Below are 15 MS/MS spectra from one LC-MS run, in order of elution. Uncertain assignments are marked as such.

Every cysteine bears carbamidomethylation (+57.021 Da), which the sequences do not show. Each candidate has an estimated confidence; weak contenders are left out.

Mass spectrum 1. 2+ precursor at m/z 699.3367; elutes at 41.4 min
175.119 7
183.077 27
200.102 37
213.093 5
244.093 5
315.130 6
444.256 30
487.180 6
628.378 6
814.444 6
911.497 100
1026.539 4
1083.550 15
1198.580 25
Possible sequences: {"AQDGDPDAALPTAR": "almost certain"}
Formula: C57H92N18O23
Share of listed intensity explained: 98%
Fragment annotation:
175.119 7 y1
183.077 27 b2-NH3
200.102 37 b2
213.093 5 ?
244.093 5 internal QD
315.130 6 b3
444.256 30 y4
487.180 6 b5
628.378 6 y6
814.444 6 y8
911.497 100 y9
1026.539 4 y10
1083.550 15 y11
1198.580 25 y12

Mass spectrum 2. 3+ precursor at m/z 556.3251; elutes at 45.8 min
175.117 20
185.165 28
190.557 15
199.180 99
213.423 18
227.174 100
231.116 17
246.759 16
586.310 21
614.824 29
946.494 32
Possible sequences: {"LLIVGPQGSGKGTQGVR": "highly likely"}
Formula: C72H127N23O22
Share of listed intensity explained: 76%
Fragment annotation:
175.117 20 y1
185.165 28 ?
190.557 15 ?
199.180 99 a2
213.423 18 ?
227.174 100 b2
231.116 17 ?
246.759 16 ?
586.310 21 y12++
614.824 29 y13++
946.494 32 y10

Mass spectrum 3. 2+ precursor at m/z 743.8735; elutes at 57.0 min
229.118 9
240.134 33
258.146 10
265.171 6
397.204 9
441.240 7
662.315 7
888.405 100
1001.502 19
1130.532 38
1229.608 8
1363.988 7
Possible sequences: {"ASVVELPEEETQR": "highly likely"}
Formula: C62H103N17O25
Share of listed intensity explained: 88%
Fragment annotation:
229.118 9 internal VE
240.134 33 b3-H2O
258.146 10 b3
265.171 6 ?
397.204 9 ?
441.240 7 ?
662.315 7 y5
888.405 100 y7
1001.502 19 y8
1130.532 38 y9
1229.608 8 y10
1363.988 7 ?

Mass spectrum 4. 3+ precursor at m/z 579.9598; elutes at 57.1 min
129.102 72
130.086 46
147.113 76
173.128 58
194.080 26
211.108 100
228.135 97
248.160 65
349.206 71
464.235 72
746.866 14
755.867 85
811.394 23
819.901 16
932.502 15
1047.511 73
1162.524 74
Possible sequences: {"VQSIADREIFDDTTK": "highly likely"}
Formula: C74H120N20O28
Share of listed intensity explained: 75%
Fragment annotation:
129.102 72 y1-H2O
130.086 46 y1-NH3
147.113 76 y1
173.128 58 ?
194.080 26 ?
211.108 100 b2-NH3
228.135 97 b2
248.160 65 y2
349.206 71 y3
464.235 72 y4
746.866 14 y13-H2O++
755.867 85 y13++
811.394 23 y14-NH3++
819.901 16 y14++
932.502 15 ?
1047.511 73 ?
1162.524 74 ?

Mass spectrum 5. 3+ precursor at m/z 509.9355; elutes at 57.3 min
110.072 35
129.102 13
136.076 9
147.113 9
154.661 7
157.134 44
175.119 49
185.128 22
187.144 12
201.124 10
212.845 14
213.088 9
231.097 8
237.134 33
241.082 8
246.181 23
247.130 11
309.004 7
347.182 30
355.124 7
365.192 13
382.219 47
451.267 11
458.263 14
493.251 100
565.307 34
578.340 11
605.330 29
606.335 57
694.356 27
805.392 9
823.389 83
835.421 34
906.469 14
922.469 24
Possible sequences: {"HVQQLVEENYLR": "almost certain"}
Formula: C67H106N20O21
Share of listed intensity explained: 62%
Fragment annotation:
110.072 35 imm(H)
129.102 13 ?
136.076 9 imm(Y)
147.113 9 ?
154.661 7 ?
157.134 44 ?
175.119 49 y1
185.128 22 ?
187.144 12 ?
201.124 10 ?
212.845 14 ?
213.088 9 ?
231.097 8 ?
237.134 33 b2
241.082 8 ?
246.181 23 ?
247.130 11 b4++
309.004 7 ?
347.182 30 b3-H2O
355.124 7 ?
365.192 13 b3
382.219 47 ?
451.267 11 y3
458.263 14 ?
493.251 100 b4
565.307 34 y4
578.340 11 a5
605.330 29 ?
606.335 57 b5
694.356 27 y5
805.392 9 y6-H2O
823.389 83 y6
835.421 34 ?
906.469 14 ?
922.469 24 y7

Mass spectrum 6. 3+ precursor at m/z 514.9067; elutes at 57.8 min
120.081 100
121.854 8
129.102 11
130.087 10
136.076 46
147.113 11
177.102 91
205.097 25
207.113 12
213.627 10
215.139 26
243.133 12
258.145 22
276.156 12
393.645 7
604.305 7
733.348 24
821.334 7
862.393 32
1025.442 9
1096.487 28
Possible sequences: {"GFLEAYEEGRDEK": "almost certain"}
Formula: C67H99N17O25
Share of listed intensity explained: 90%
Fragment annotation:
120.081 100 imm(F)
121.854 8 ?
129.102 11 y1-H2O
130.087 10 y1-NH3
136.076 46 imm(Y)
147.113 11 y1
177.102 91 a2
205.097 25 b2
207.113 12 ?
213.627 10 ?
215.139 26 internal LE-CO
243.133 12 internal LE
258.145 22 y2-H2O
276.156 12 y2
393.645 7 ?
604.305 7 y5
733.348 24 y6
821.334 7 ?
862.393 32 y7
1025.442 9 ?
1096.487 28 y9

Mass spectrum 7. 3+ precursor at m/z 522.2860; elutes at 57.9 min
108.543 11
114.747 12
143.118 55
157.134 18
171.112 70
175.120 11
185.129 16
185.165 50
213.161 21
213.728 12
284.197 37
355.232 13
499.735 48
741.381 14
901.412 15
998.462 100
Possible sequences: {"VAVIAIPCHDKWR": "highly likely"}
Formula: C71H113N21O17S
Share of listed intensity explained: 93%
Fragment annotation:
108.543 11 ?
114.747 12 ?
143.118 55 a2
157.134 18 internal IA-CO
171.112 70 b2
175.120 11 y1
185.129 16 internal IA
185.165 50 internal VI-CO
213.161 21 internal VI
213.728 12 ?
284.197 37 internal AVI
355.232 13 internal AVIA
499.735 48 y7++
741.381 14 y5
901.412 15 y6
998.462 100 y7

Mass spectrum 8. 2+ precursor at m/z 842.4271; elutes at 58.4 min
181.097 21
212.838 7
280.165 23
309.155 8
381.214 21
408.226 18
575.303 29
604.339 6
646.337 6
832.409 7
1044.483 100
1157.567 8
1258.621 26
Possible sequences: {"GAPTVTIPDGEAPTETK": "highly likely"}
Formula: C72H118N18O28
Share of listed intensity explained: 72%
Fragment annotation:
181.097 21 ?
212.838 7 ?
280.165 23 ?
309.155 8 b4-H2O
381.214 21 ?
408.226 18 b5-H2O
575.303 29 y5
604.339 6 ?
646.337 6 y6
832.409 7 y8
1044.483 100 y10
1157.567 8 y11
1258.621 26 y12

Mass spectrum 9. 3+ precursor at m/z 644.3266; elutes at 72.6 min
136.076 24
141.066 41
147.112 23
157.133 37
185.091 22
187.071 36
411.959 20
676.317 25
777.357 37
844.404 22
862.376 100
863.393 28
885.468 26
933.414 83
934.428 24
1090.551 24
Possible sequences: {"ADVDALKTALAGEDDEAVK": "highly likely"}
Formula: C81H135N21O33
Share of listed intensity explained: 51%
Fragment annotation:
136.076 24 ?
141.066 41 ?
147.112 23 y1
157.133 37 ?
185.091 22 ?
187.071 36 b2
411.959 20 ?
676.317 25 y6
777.357 37 ?
844.404 22 ?
862.376 100 y8
863.393 28 ?
885.468 26 b9
933.414 83 y9
934.428 24 ?
1090.551 24 ?

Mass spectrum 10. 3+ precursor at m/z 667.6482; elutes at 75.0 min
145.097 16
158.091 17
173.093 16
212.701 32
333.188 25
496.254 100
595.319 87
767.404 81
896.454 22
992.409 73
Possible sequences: {"GSDDGGREAFLETAVYSAR": "highly likely"}
Formula: C84H129N25O32
Share of listed intensity explained: 93%
Fragment annotation:
145.097 16 internal TA-CO
158.091 17 y1-NH3
173.093 16 internal TA
212.701 32 ?
333.188 25 y3
496.254 100 y4
595.319 87 y5
767.404 81 y7
896.454 22 y8
992.409 73 b10

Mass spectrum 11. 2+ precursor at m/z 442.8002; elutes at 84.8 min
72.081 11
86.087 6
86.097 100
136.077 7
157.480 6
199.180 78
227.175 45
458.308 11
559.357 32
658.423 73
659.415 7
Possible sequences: {"LLVTLLGR": "more likely than not", "LIVTLLGR": "less likely"}
The I/L forms fit the peaks equally well.
Fragment annotation for the first candidate:
72.081 11 imm(V)
86.087 6 ?
86.097 100 imm(L/I)
136.077 7 ?
157.480 6 ?
199.180 78 a2
227.175 45 b2
458.308 11 y4
559.357 32 y5
658.423 73 y6
659.415 7 ?

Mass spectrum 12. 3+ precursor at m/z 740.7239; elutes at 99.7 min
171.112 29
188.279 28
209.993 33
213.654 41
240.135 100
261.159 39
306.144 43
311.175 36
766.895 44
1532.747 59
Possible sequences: {"GISAFLVPGDSEALSFGAPEKK": "about even"}
Fragment annotation:
171.112 29 b2
188.279 28 ?
209.993 33 ?
213.654 41 ?
240.135 100 b3-H2O
261.159 39 internal FL
306.144 43 internal SAF
311.175 36 b4-H2O
766.895 44 y15++
1532.747 59 y15

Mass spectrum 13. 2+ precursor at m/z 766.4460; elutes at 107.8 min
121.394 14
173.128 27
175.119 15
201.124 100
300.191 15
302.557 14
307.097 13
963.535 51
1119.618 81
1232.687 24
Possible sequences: {"TVVLGVETNIAFLR": "highly likely"}
Formula: C70H118N18O20
Share of listed intensity explained: 88%
Fragment annotation:
121.394 14 ?
173.128 27 a2
175.119 15 y1
201.124 100 b2
300.191 15 b3
302.557 14 ?
307.097 13 ?
963.535 51 y8
1119.618 81 y10
1232.687 24 y11

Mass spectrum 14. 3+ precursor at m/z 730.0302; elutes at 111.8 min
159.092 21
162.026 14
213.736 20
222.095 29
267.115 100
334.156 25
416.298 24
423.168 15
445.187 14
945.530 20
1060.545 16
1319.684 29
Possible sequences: {"MYQFWLSTADSDVIDRLK": "highly likely"}
Formula: C99H150N24O30S
Share of listed intensity explained: 76%
Fragment annotation:
159.092 21 imm(W)
162.026 14 ?
213.736 20 ?
222.095 29 ?
267.115 100 a2
334.156 25 internal FW
416.298 24 y3
423.168 15 b3
445.187 14 ?
945.530 20 y8
1060.545 16 y9
1319.684 29 y12

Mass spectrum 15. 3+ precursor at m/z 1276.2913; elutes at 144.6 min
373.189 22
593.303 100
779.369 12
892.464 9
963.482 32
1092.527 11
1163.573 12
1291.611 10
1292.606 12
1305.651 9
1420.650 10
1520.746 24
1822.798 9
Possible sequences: {"AEGKDVISYAAGEPDFATPQFIVDAAAEALADPASYR": "highly likely"}
Formula: C171H256N42O58
Share of listed intensity explained: 88%
Fragment annotation:
373.189 22 internal PQF
593.303 100 y5
779.369 12 y7
892.464 9 y8
963.482 32 b9
1092.527 11 y10
1163.573 12 y11
1291.611 10 b13
1292.606 12 b13 isotope
1305.651 9 y13
1420.650 10 y14
1520.746 24 ?
1822.798 9 ?

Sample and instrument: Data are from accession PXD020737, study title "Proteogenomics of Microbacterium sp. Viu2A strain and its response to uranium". The sample material stems from Microbacterium sp. Sample details: strain: Viu2A. Digestion protease: trypsin. Instrument: Q Exactive HF.